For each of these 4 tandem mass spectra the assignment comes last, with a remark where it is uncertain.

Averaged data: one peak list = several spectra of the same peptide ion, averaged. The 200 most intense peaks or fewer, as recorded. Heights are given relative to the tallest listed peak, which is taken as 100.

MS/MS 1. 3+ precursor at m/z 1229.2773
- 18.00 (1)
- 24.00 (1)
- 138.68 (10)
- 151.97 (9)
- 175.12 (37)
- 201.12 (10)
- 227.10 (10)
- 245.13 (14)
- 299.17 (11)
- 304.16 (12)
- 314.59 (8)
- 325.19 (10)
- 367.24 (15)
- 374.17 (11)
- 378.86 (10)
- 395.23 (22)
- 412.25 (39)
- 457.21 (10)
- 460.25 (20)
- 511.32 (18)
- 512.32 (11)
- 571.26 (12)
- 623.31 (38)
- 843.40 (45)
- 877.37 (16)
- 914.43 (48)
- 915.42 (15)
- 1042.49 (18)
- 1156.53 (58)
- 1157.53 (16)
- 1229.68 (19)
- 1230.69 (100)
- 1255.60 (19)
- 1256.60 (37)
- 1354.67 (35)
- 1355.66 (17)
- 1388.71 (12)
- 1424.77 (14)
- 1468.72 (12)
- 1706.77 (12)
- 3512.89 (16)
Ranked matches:
1) QLGLVPQEFN[Deamidated]FN[Deamidated]PFETVQQIVVNQAGYYGVER (confidence 0.90)
Peak assignments: 175.12 (y1) | 201.12 (int. TV) | 245.13 (int. PF) | 299.17 (b3) | 304.16 (y2) | 325.19 (int. VPQ) | 367.24 (int. GLVP) | 374.17 (int. PFE) | 395.23 (b4-NH3) | 412.25 (b4) | 460.25 (y4) | 511.32 (b5) | 512.32 (b5 isotope) | 623.31 (y5) | 843.40 (y7) | 914.43 (y8) | 915.42 (y8 isotope) | 1042.49 (y9) | 1156.53 (y10) | 1157.53 (y10 isotope) | 1255.60 (y11) | 1354.67 (y12) | 1355.66 (y12 isotope) | 1468.72 (b13-H2O)

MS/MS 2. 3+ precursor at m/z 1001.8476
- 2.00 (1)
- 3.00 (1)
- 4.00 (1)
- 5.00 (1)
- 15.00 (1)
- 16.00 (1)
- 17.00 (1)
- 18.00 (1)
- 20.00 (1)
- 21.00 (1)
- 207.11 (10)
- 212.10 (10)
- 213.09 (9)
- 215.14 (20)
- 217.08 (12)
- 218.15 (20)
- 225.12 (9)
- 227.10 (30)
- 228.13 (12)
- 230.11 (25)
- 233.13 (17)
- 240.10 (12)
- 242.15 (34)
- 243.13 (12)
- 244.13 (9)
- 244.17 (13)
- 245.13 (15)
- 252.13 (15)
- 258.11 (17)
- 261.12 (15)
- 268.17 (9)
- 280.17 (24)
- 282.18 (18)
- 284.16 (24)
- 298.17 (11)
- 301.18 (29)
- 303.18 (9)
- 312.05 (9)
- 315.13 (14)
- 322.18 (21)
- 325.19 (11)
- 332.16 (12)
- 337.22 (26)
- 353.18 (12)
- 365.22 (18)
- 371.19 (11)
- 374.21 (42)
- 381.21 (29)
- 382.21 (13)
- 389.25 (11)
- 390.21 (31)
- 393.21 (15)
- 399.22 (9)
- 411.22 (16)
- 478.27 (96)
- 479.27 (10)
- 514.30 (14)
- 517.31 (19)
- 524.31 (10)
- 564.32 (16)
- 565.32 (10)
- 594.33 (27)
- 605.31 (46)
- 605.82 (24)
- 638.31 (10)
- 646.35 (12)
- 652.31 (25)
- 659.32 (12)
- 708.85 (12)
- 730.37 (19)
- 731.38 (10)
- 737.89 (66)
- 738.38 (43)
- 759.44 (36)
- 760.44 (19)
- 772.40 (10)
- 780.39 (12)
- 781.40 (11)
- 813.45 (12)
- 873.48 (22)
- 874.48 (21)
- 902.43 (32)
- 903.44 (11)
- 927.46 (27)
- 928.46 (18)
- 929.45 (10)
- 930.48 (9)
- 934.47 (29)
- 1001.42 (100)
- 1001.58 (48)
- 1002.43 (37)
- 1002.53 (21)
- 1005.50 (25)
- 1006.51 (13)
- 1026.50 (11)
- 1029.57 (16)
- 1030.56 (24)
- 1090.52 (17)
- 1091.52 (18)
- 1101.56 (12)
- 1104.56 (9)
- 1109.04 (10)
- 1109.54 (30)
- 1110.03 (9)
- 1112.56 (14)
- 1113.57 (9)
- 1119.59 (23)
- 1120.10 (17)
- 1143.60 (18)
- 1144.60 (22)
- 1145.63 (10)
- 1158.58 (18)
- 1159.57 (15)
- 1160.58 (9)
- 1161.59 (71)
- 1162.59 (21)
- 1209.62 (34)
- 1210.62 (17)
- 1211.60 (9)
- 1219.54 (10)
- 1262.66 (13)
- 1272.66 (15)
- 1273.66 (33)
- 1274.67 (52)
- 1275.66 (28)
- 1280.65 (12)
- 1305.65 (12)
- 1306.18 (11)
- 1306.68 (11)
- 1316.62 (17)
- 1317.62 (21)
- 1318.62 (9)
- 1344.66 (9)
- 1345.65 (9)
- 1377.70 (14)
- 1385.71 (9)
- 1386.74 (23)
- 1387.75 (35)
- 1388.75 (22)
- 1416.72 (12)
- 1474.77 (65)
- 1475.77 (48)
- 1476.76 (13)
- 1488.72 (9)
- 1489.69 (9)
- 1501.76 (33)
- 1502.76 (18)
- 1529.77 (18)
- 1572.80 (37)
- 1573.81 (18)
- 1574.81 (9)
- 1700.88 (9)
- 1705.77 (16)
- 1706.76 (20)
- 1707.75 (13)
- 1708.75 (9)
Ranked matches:
1) PIGNLGNNVN[Deamidated]GN[Deamidated]HLIPPAPPLPSQTDGAAR (confidence 0.80)
Peak assignments: 245.13 (y5++) | 268.17 (b3) | 280.17 (int. LPS-H2O) | 298.17 (int. LPS) | 315.13 (int. DGAA) | 374.21 (y4) | 382.21 (b4) | 478.27 (b5-NH3) | 479.27 (b5-NH3 isotope) | 605.31 (y12++) | 605.82 (y12++ isotope) | 652.31 (b13++) | 708.85 (b14++) | 737.89 (y15++) | 738.38 (y15++ isotope) | 780.39 (b8) | 781.40 (b8 isotope) | 902.43 (y9) | 903.44 (y9 isotope) | 1005.50 (y20++) | 1112.56 (y11) | 1113.57 (y11 isotope) | 1143.60 (b23++) | 1209.62 (y12) | 1210.62 (y12 isotope) | 1262.66 (y13-H2O) | 1280.65 (y13) | 1377.70 (y14) | 1416.72 (b14) | 1474.77 (y15) | 1475.77 (y15 isotope) | 1476.76 (y15 2nd isotope) | 1501.76 (a15) | 1502.76 (a15 isotope) | 1529.77 (b15)

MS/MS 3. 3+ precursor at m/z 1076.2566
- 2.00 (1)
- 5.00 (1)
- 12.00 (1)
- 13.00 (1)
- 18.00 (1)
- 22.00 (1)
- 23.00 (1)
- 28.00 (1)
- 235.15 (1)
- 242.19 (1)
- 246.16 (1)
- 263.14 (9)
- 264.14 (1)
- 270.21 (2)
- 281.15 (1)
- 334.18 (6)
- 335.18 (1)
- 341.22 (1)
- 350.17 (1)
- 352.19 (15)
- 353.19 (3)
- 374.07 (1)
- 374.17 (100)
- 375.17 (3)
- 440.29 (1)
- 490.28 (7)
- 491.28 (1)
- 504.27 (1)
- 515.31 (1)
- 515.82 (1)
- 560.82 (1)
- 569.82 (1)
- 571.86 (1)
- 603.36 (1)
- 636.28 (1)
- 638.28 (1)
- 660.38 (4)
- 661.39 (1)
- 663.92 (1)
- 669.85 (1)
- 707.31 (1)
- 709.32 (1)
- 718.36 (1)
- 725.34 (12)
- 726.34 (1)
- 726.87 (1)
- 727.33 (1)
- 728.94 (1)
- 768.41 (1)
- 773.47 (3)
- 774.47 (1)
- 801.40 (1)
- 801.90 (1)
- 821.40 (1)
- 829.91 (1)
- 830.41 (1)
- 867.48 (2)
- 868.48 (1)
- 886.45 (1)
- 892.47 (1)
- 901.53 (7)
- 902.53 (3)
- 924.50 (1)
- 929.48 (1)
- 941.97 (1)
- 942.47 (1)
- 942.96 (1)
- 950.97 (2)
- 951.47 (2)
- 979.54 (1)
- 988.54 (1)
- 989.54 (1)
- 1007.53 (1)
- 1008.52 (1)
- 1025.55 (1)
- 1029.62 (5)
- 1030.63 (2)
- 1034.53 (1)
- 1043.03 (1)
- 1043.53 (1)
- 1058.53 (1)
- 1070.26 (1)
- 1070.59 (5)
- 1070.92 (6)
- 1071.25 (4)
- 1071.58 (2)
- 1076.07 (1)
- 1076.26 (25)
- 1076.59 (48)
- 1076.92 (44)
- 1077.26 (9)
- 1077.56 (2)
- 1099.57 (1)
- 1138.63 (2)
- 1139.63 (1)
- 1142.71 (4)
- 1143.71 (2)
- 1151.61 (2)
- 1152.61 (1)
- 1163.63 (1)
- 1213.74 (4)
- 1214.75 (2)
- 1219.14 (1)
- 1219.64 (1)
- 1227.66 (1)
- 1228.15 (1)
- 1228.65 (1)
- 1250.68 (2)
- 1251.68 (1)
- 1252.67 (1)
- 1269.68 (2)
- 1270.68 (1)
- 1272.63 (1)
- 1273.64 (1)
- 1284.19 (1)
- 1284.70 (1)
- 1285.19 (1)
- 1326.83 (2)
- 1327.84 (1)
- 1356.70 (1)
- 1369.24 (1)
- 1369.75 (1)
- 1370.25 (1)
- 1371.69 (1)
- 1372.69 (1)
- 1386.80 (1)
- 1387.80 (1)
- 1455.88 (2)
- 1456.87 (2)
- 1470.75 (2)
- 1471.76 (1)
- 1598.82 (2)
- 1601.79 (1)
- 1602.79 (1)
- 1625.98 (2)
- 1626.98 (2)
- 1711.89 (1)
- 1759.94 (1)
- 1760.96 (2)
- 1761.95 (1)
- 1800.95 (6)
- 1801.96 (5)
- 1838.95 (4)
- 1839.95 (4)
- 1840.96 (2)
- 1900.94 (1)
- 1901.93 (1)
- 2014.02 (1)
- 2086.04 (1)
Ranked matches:
1) QGQLRGGAVGTLMSNMGLELALKQLGIPFAR (confidence 0.99)
Peak assignments: 246.16 (y2) | 490.28 (y4) | 491.28 (y4 isotope) | 504.27 (b11-H2O++) | 515.31 (y9++) | 515.82 (y9++ isotope) | 560.82 (b12-H2O++) | 569.82 (b12++) | 571.86 (y10++) | 603.36 (y5) | 660.38 (y6) | 661.39 (y6 isotope) | 663.92 (y12++) | 669.85 (b14-H2O++) | 726.87 (b15-H2O++) | 768.41 (b8) | 773.47 (y7) | 774.47 (y7 isotope) | 801.40 (b16++) | 801.90 (b16++ isotope) | 821.40 (b17-NH3++) | 829.91 (b17++) | 830.41 (b17++ isotope) | 867.48 (b9) | 868.48 (b9 isotope) | 886.45 (b18++) | 901.53 (y8) | 902.53 (y8 isotope) | 924.50 (b10) | 941.97 (b19-H2O++) | 942.47 (b19-NH3++) | 942.96 (b19-NH3++ isotope) | 950.97 (b19++) | 951.47 (b19++ isotope) | 1007.53 (b20++) | 1025.55 (b11) | 1029.62 (y9) | 1030.63 (y9 isotope) | 1043.03 (b21++) | 1043.53 (b21++ isotope) | 1070.26 (p-H2O+++) | 1070.59 (p-NH3+++) | 1070.92 (p-NH3+++ isotope) | 1071.25 (p-NH3+++ 2nd isotope) | 1071.58 (p-NH3+++ 3rd isotope) | 1076.26 (p+++) | 1076.59 (p+++ isotope) | 1076.92 (p+++ 2nd isotope) | 1077.26 (p+++ 3rd isotope) | 1099.57 (b22++) | 1138.63 (b12) | 1139.63 (b12 isotope) | 1142.71 (y10) | 1143.71 (y10 isotope) | 1163.63 (b23++) | 1213.74 (y11) | 1214.75 (y11 isotope) | 1219.14 (b24-NH3++) | 1219.64 (b24-NH3++ isotope) | 1227.66 (b24++) | 1228.15 (b24++ isotope) | 1228.65 (b24++ 2nd isotope) | 1269.68 (b13) | 1270.68 (b13 isotope) | 1284.19 (b25++) | 1284.70 (b25++ isotope) | 1285.19 (b25++ 2nd isotope) | 1326.83 (y12) | 1327.84 (y12 isotope) | 1356.70 (b14) | 1369.24 (b27++) | 1369.75 (b27++ isotope) | 1370.25 (b27++ 2nd isotope) | 1455.88 (y13) | 1456.87 (y13 isotope) | 1470.75 (b15) | 1471.76 (b15 isotope) | 1601.79 (b16) | 1602.79 (b16 isotope) | 1625.98 (y15) | 1626.98 (y15 isotope) | 1900.94 (b19) | 1901.93 (b19 isotope) | 2014.02 (b20)

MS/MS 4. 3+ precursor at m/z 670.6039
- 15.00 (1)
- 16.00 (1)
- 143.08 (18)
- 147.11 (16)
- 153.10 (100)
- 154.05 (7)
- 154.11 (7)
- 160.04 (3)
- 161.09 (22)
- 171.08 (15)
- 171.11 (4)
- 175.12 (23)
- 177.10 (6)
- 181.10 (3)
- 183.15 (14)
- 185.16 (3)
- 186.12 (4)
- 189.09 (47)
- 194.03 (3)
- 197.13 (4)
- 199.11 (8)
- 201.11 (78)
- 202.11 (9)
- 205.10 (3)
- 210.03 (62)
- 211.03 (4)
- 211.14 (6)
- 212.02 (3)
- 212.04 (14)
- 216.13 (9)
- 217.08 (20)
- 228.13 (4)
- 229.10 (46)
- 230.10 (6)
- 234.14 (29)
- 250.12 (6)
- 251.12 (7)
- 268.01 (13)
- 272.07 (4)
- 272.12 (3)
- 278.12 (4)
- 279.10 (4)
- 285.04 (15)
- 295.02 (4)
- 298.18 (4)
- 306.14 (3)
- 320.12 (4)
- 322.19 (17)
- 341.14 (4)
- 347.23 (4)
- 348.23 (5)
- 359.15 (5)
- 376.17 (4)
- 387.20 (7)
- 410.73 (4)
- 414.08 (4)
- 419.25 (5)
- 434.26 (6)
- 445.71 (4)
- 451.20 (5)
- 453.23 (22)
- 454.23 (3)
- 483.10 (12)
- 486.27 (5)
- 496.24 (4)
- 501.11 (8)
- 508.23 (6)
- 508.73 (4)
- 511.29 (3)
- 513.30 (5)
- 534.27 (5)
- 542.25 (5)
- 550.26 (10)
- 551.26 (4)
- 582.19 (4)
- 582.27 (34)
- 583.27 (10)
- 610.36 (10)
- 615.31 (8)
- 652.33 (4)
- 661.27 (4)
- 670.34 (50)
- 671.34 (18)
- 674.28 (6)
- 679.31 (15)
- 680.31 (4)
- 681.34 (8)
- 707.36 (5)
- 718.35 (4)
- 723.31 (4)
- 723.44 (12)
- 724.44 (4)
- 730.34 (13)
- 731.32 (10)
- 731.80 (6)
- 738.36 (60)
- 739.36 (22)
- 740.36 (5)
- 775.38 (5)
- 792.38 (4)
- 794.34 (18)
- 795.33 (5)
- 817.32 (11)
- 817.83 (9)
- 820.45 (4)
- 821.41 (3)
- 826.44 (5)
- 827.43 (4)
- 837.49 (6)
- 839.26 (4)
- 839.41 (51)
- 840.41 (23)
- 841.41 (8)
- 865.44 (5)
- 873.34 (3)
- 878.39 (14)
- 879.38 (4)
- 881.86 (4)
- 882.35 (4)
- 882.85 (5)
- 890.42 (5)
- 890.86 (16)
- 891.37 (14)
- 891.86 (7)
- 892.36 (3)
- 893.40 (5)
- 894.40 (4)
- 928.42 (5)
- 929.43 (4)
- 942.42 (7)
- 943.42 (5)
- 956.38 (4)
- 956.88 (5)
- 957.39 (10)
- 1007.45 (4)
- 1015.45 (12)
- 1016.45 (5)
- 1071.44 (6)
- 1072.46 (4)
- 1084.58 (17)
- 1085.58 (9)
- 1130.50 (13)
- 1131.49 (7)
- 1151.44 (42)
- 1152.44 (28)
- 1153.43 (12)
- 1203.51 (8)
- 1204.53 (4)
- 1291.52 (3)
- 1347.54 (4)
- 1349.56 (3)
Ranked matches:
1) PMFGDN[Deamidated]GSGMHC[Carbamidomethyl]HM[Oxidation]SLSK (confidence 0.99)
Peak assignments: 147.11 (y1) | 201.11 (a2) | 202.11 (a2 isotope) | 216.13 (y2-H2O) | 229.10 (b2) | 230.10 (b2 isotope) | 234.14 (y2) | 320.12 (int. FGD) | 347.23 (y3) | 376.17 (b3) | 434.26 (y4) | 508.23 (y8++) | 508.73 (y8++ isotope) | 582.19 (int. HC[Carbamidomethyl]HM[Oxidation]) | 674.28 (y12++) | 718.35 (y6) | 731.80 (y13++) | 878.39 (y7) | 879.38 (y7 isotope) | 882.35 (y16-H2O++) | 882.85 (y16-H2O++ isotope) | 1015.45 (y8) | 1016.45 (y8 isotope) | 1203.51 (y10) | 1204.53 (y10 isotope)

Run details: Source organism: Escherichia coli. Dissociation method: HCD.